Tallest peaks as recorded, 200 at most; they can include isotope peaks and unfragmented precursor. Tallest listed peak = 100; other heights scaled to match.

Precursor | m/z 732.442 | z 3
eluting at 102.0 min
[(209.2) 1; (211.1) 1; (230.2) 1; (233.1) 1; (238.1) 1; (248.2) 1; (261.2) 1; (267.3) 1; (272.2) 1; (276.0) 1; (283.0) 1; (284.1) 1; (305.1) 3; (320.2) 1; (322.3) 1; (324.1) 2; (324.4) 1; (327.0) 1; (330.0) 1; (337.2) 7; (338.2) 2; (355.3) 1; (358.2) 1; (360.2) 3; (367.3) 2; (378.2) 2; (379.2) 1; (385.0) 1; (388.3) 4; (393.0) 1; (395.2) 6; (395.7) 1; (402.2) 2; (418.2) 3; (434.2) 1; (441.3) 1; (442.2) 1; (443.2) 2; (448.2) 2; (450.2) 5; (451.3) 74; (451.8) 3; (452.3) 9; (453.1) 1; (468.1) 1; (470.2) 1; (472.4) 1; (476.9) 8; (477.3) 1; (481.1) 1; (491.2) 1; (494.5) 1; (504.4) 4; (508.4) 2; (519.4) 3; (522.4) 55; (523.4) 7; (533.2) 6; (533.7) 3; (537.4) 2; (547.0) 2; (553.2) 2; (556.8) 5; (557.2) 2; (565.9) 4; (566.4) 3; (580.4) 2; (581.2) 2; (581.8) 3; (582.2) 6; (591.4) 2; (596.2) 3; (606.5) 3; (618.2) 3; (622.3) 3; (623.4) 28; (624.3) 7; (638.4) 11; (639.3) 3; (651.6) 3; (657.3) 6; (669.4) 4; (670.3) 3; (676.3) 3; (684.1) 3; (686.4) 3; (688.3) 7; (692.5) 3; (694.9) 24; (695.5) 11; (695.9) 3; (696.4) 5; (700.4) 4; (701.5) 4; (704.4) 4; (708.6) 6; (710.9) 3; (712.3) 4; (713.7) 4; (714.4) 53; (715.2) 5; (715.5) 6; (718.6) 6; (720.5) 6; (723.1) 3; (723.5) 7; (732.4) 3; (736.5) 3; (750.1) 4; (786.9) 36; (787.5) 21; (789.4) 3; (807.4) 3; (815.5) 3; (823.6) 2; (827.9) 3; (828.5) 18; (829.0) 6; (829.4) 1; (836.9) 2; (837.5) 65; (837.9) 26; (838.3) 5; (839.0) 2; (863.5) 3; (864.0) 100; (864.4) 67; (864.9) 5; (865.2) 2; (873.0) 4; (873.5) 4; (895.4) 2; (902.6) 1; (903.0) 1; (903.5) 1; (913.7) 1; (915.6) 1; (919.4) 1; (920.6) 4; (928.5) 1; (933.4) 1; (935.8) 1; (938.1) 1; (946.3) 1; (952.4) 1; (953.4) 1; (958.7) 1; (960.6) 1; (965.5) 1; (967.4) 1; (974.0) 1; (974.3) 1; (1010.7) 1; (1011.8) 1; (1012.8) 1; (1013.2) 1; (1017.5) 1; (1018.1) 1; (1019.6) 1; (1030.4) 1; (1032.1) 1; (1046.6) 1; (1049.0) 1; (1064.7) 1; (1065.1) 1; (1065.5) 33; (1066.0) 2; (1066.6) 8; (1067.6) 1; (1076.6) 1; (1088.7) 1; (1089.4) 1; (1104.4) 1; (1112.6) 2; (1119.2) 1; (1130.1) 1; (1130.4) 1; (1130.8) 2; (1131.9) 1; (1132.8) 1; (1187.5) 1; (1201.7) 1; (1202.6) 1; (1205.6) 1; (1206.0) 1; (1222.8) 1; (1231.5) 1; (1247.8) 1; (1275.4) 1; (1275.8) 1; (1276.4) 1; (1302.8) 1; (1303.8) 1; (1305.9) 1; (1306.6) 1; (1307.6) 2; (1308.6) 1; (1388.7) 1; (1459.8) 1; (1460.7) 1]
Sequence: [+304.2071]-M[+15.9949]PQFAGLPIIALTAK[+304.2071]
How sure: very strong
Modifications: a TMTpro tag on the N-terminus, oxidation on M1 and a TMTpro tag on K15 | Chemical formula: C90[13C]14H173N19[15N]4O25S | Theoretical neutral mass: 2194.3045 Da | Matched intensity: 48% | Bonds covered: 8 of 14 | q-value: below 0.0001 | Residues the ladder does not order: M1-G6, P8-I9
Explained peaks: y1 (451.3), y2 (522.4), y3 (623.4), y4 (736.5), y6 (920.6), y8 (1130.8), y8++ (565.9), b6++ (476.9), b7 (1065.5), b9++ (638.4), b10++ (694.9), b12++ (786.9), b13++ (837.5), y2-H2O (504.4), y4-H2O (718.6), b13-H2O++ (828.5), b14-H2O++ (864.0), y2 iso1 (523.4), y3 iso1 (624.3), y8 iso1 (1131.9)

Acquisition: Derived from Streptomyces formicae. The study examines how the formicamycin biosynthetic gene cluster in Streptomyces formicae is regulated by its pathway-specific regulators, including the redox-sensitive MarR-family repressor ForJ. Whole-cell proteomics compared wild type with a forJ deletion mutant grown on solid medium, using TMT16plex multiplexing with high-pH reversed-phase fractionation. Conditions of this sample: material: whole-cell biomass; medium: SFM agar; time: 5 days growth. The digest was prepared with trypsin. The fragmentation method was CID, and the measurements were made on Orbitrap Eclipse. Low-resolution MS/MS; allow 0.5 m/z on fragment masses.